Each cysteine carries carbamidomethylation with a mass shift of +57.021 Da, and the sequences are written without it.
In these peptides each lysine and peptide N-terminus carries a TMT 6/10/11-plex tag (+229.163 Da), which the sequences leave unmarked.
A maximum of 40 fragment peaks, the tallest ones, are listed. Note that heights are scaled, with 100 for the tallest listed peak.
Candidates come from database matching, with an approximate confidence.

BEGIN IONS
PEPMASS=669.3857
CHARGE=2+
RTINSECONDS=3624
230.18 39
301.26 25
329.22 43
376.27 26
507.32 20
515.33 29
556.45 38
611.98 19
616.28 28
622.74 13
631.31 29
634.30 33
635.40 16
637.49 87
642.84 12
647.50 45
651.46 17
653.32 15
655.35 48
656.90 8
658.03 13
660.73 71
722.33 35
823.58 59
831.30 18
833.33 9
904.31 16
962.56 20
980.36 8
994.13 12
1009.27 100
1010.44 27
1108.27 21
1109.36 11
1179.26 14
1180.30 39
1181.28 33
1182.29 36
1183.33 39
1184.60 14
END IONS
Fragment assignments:
376.27: y1 +K
507.32: y2 +M
722.33: y4 +SQ
823.58: y5 +T
1009.27: y6 +W
329.22: b1 +V
515.33: b2 +W
616.28: b3 +T
831.30: b5 +SQ
962.56: b6 +M
301.26: a1
660.73: precursor-H2O²⁺
1010.44: y6+i
Plausible peptides:
#1 VWTSQMK | 99%
Error: -0.8 ppm
Explained intensity: 42%
Cleavages seen: 5 of 6
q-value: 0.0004
Source protein: 6-phosphofructo-2-kinase/fructose-2,6-bisphosphatase 4 (PFKFB4, Q16877)
Location: 299-305
Protein's organism: Homo sapiens
Neutral mass: 1336.757 Da
Residues the ladder does not order: S4-Q5

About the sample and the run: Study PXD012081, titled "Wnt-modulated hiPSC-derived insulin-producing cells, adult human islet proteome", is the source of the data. The sample derives from Homo sapiens. Sample conditions: run type: fraction series; material: hiPSC-derived pancreatic endocrine cells and adult pancreatic islets (mixed in TMT pool); extract: basic pH reversed-phase peptide fraction. Proteins were digested with trypsin. Spectra were acquired by CID fragmentation; the instrument was Orbitrap Fusion. The fragment scans are low resolution (about ±0.5 m/z).